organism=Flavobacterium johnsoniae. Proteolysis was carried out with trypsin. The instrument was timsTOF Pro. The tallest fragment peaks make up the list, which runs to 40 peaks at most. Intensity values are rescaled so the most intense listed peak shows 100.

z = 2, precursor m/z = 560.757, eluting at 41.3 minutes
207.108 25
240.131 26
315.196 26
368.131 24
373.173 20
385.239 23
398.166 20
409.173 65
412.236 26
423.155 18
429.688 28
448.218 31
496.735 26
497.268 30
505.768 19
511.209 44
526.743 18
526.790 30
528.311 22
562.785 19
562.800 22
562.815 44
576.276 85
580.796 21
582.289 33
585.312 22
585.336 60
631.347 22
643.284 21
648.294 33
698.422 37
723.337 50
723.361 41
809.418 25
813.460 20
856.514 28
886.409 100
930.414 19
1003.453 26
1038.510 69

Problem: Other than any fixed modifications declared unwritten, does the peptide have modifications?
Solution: The answer is no.

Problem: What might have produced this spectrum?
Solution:
* SFYFQDSAR (confident)

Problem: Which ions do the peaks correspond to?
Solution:
m/z 448.218: y4
m/z 576.276: y5
m/z 723.337: y6
m/z 886.409: y7
m/z 398.166: b3

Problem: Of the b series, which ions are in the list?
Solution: b3.

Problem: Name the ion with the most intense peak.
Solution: The ion observed at m/z 886.409 is y7. It represents the last 7 residues (YFQDSAR), charge 1+.